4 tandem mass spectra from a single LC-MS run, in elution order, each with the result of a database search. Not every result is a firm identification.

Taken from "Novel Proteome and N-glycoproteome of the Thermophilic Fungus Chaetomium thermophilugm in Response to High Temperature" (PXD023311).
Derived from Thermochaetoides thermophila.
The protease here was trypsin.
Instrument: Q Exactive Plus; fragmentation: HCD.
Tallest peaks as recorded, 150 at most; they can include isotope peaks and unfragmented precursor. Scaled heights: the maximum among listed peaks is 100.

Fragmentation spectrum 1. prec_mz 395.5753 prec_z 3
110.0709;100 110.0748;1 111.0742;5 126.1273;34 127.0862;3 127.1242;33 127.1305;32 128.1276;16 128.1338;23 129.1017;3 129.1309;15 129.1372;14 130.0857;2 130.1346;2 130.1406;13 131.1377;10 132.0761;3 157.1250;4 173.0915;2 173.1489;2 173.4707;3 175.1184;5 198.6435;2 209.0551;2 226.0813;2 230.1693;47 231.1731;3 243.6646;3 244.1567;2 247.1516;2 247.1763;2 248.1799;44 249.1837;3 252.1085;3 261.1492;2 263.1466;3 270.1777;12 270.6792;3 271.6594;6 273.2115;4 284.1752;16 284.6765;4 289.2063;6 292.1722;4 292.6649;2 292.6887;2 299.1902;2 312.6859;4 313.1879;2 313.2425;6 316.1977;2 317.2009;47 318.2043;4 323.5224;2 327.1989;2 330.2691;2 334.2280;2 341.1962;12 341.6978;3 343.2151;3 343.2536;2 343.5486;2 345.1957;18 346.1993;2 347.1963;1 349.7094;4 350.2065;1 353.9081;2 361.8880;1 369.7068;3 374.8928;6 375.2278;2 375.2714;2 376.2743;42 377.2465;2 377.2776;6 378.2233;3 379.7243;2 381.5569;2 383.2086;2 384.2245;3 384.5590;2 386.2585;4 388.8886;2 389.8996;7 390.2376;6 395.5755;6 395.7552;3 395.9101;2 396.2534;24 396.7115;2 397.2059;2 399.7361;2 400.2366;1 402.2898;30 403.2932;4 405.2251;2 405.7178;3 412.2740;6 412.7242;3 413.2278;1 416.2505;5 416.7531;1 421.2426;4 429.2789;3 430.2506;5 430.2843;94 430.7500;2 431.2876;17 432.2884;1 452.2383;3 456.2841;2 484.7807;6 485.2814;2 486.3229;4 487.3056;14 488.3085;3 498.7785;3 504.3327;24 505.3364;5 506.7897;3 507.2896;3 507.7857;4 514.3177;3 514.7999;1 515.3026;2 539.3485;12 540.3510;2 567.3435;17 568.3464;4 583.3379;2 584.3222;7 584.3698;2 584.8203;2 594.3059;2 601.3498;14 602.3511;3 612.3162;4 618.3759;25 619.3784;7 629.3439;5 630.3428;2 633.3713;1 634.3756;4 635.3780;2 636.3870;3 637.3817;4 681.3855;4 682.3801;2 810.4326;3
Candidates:
- [TMT6plex]-SLGH[Carbamidomethyl]AGK[TMT6plex]	toss-up, 50%
Fragment annotation:
- y1+, 376.2743
- y3+, 504.3327
- y4++, 349.7094
- y5++, 378.2233
- b1+, 317.2009
- b2+, 430.2843
- b3+, 487.3056
- b4+, 681.3855
- b4++, 341.1962
- b6++, 405.2251
- y3-H2O+, 486.3229
- y3-NH3++, 244.1567
- y5-NH3++, 369.7068
- b2-H2O+, 412.2740
- a1+, 289.2063
- a2+, 402.2898
- prec-NH3+++, 389.8996
- prec+++, 395.5755
- int. GH[Carbamidomethyl], 252.1085
- H immonium, 110.0709
- whole tag, 230.1693
- reporter, 126.1273
- reporter, 127.1242
- reporter, 127.1305
- reporter, 128.1276
- reporter, 128.1338
- reporter, 129.1309
- reporter, 129.1372
- reporter, 130.1346
- reporter, 130.1406
- reporter, 131.1377
- H immonium iso1, 111.0742
- whole tag iso1, 231.1731
- b1+ iso1, 318.2043
- b4++ iso1, 341.6978
- y1+ iso1, 377.2776
- prec-NH3+++ iso1, 390.2376
- prec+++ iso1, 395.9101
- a2+ iso1, 403.2932
- b2+ iso1, 431.2876
- b2+ iso2, 432.2884
- b3+ iso1, 488.3085
- y3+ iso1, 505.3364

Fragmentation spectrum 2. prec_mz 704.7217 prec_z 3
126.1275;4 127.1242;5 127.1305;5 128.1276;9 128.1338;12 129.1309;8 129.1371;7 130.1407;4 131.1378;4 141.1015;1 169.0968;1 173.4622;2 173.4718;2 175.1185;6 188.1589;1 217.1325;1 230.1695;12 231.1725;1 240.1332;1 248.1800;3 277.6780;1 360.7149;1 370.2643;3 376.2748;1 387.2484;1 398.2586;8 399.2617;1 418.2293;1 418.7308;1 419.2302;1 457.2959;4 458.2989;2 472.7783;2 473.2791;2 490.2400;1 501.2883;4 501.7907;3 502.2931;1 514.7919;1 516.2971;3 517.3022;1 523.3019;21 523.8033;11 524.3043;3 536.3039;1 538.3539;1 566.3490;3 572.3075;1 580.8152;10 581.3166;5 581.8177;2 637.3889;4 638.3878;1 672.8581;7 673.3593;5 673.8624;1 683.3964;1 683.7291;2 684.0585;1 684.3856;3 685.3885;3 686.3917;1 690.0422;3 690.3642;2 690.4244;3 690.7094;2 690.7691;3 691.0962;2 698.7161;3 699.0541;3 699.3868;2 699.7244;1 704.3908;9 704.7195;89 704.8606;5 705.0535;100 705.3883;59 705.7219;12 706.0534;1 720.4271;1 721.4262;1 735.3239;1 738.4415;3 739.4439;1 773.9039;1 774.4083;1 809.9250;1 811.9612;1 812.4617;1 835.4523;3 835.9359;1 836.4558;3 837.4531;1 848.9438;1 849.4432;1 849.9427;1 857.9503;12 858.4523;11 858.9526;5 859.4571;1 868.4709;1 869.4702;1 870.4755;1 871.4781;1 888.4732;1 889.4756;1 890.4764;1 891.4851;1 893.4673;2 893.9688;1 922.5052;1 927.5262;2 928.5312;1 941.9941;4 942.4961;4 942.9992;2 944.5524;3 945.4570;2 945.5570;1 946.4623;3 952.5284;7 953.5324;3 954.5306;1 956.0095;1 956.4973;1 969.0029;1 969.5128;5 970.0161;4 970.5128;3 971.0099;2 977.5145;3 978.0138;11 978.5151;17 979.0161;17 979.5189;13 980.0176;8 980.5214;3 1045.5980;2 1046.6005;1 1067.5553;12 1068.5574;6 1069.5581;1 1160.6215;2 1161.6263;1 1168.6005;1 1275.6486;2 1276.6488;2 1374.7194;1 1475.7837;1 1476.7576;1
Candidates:
- [TMT6plex]-PAPAATVDDTPK[TMT6plex]WER	near certain, 99%
Fragment annotation:
- y1+, 175.1185
- y3+, 490.2400
- y5+, 944.5524
- y5++, 472.7783
- y6+, 1045.5980
- y6++, 523.3019
- y7+, 1160.6215
- y7++, 580.8152
- y8+, 1275.6486
- y9+, 1374.7194
- y11++, 773.9039
- y13++, 857.9503
- y14++, 893.4673
- b2+, 398.2586
- b4+, 566.3490
- b5+, 637.3889
- b8+, 952.5284
- b9+, 1067.5553
- b10+, 1168.6005
- b12++, 811.9612
- b14++, 969.5128
- y5-NH3+, 927.5262
- y6-NH3++, 514.7919
- y7-NH3++, 572.3075
- y13-H2O++, 848.9438
- b6-H2O+, 720.4271
- a2+, 370.2643
- a4+, 538.3539
- prec-H2O+++, 698.7161
- prec+++, 704.7195
- int. AP-CO, 141.1015
- int. AP, 169.0968
- int. APA, 240.1332
- whole tag, 230.1695
- reporter, 126.1275
- reporter, 127.1242
- reporter, 127.1305
- reporter, 128.1276
- reporter, 128.1338
- reporter, 129.1309
- reporter, 129.1371
- reporter, 130.1407
- reporter, 131.1378
- whole tag iso1, 231.1725
- b2+ iso1, 399.2617
- y5++ iso1, 473.2791
- y6++ iso1, 523.8033
- y6++ iso2, 524.3043
- y7++ iso1, 581.3166
- y7++ iso2, 581.8177
- b5+ iso1, 638.3878
- prec-H2O+++ iso1, 699.0541
- prec-H2O+++ iso2, 699.3868
- prec-H2O+++ iso3, 699.7244
- prec+++ iso1, 705.0535
- prec+++ iso2, 705.3883
- prec+++ iso3, 705.7219
- b6-H2O+ iso1, 721.4262
- y11++ iso1, 774.4083
- b12++ iso1, 812.4617
- y13-H2O++ iso1, 849.4432
- y13-H2O++ iso2, 849.9427
- y13++ iso1, 858.4523
- y13++ iso2, 858.9526
- y13++ iso3, 859.4571
- y14++ iso1, 893.9688
- y5-NH3+ iso1, 928.5312
- y5+ iso1, 945.5570
- b8+ iso1, 953.5324
- b8+ iso2, 954.5306
- b14++ iso1, 970.0161
- b14++ iso2, 970.5128
- b14++ iso3, 971.0099
- y6+ iso1, 1046.6005
- b9+ iso1, 1068.5574
- b9+ iso2, 1069.5581
- y7+ iso1, 1161.6263
- y8+ iso1, 1276.6488

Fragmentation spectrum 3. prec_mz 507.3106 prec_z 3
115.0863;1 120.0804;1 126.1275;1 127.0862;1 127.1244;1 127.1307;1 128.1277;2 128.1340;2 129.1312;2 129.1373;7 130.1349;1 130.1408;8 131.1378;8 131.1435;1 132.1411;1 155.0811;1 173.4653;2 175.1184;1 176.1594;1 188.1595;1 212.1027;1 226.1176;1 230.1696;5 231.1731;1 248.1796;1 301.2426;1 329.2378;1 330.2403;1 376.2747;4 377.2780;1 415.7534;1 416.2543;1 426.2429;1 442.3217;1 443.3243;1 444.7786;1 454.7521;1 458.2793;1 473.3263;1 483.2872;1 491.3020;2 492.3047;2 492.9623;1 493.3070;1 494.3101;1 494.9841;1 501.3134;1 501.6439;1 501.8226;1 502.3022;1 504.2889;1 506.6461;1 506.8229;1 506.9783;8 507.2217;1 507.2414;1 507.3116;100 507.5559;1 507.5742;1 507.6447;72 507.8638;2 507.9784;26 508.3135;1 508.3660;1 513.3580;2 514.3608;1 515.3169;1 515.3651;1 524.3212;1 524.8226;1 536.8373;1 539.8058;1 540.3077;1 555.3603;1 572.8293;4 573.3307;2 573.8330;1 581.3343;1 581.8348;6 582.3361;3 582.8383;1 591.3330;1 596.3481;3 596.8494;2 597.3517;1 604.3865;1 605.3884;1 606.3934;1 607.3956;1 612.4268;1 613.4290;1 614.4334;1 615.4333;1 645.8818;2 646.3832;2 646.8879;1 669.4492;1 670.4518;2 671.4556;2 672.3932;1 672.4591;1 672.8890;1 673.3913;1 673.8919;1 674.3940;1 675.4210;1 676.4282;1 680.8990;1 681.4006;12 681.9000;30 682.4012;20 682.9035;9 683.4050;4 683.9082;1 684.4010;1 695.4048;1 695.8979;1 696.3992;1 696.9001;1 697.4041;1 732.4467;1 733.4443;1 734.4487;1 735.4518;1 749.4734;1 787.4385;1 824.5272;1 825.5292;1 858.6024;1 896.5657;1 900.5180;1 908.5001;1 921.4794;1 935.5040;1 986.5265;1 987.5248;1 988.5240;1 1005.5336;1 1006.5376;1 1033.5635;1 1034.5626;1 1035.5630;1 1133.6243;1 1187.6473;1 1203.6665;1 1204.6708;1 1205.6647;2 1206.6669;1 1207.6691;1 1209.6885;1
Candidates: unidentified

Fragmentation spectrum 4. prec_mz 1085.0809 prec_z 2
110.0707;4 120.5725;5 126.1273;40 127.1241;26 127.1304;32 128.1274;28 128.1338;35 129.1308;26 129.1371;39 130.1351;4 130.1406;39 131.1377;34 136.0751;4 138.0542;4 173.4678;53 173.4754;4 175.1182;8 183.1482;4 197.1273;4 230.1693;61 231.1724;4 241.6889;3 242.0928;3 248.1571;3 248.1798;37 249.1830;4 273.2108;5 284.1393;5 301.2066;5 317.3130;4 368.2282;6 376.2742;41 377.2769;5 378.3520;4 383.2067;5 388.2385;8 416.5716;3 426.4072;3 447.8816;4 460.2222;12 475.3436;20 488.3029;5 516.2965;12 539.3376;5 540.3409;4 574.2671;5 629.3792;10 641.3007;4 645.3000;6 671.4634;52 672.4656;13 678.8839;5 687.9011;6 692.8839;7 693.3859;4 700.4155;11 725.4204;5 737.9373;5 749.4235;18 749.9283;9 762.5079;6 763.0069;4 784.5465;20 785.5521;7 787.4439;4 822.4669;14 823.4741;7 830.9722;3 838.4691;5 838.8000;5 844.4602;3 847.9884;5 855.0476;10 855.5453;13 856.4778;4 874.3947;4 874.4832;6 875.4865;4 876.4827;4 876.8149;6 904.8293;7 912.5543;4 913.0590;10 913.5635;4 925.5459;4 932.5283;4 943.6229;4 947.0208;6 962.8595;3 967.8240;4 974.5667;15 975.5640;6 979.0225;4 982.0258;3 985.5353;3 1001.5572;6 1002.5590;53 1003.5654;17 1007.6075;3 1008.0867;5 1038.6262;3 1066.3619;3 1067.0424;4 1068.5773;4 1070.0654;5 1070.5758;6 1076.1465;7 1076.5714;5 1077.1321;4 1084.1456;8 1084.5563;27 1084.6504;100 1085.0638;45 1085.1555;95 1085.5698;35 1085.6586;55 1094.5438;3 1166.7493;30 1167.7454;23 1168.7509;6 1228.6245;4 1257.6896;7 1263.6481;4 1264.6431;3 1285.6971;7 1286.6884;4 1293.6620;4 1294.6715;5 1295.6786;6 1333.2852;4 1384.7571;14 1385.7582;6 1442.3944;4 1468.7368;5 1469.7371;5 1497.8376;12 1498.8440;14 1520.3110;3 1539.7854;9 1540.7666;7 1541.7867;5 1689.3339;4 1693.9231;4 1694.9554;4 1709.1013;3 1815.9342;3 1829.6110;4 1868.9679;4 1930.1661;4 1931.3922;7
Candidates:
- [TMT6plex]-ASQLASSPLFYQSSSPLR picked at isotope +1	very likely, 90%
Fragment annotation:
- y1+, 175.1182
- y11+, 1294.6715
- y13+, 1468.7368
- y14+, 1539.7854
- b1+, 301.2066
- b2+, 388.2385
- b3+, 516.2965
- b4+, 629.3792
- b5+, 700.4155
- b6+, 787.4439
- b7+, 874.4832
- y3-NH3+, 368.2282
- b7-H2O+, 856.4778
- a1+, 273.2108
- a3+, 488.3029
- Y immonium, 136.0751
- whole tag, 230.1693
- reporter, 126.1273
- reporter, 127.1241
- reporter, 127.1304
- reporter, 128.1274
- reporter, 128.1338
- reporter, 129.1308
- reporter, 129.1371
- reporter, 130.1351
- reporter, 130.1406
- reporter, 131.1377
- whole tag iso1, 231.1724
- b7+ iso1, 875.4865
- b7+ iso2, 876.4827
- y11+ iso1, 1295.6786
- y13+ iso1, 1469.7371